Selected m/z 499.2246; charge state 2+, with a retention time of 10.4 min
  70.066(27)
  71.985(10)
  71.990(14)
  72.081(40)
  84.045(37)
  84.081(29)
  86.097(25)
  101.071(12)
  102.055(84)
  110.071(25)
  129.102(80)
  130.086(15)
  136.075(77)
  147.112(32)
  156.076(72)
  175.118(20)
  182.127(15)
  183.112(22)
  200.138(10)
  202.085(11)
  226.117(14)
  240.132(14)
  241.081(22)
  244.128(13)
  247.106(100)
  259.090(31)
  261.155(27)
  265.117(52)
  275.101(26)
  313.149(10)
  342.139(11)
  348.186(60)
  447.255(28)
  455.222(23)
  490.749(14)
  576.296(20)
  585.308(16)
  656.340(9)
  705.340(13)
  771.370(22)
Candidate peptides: {"EYEEVSNK": "99%"}
Elemental formula: C42H64N10O18
Error: -5.4 ppm
Bond coverage: 6 of 7
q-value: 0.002
Neutral mass: 996.435 Da
Fragment assignments: a1+ at 102.055, y1-H2O+ at 129.102, Imm-Y at 136.075, y3+ at 348.186, a2+ at 265.117, Imm-V at 72.081, Imm-E-H2O at 84.045, y1+ at 147.112, int. EE at 259.090, Imm-K-NH3 at 84.081, y4+ at 447.255, y2+ at 261.155, b2-H2O+ at 275.101, int. EE-H2O at 241.081, y5+ at 576.296, y1-NH3+ at 130.086, y6+ at 705.340, y2-NH3+ at 244.128

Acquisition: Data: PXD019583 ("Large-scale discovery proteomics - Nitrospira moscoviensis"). The origin of the sample is Nitrospira moscoviensis. Conditions of this sample: run type: fraction series; strain: M-1; genome: NZ_CP011801.1; material: cells; medium: NOB mineral salts medium with nitrite; setting: membrane bioreactor, steady state; extract: soluble protein fraction, high pH reversed-phase fractionated; fraction: high pH fraction 1. The proteins underwent trypsin digestion. The data come from Q Exactive.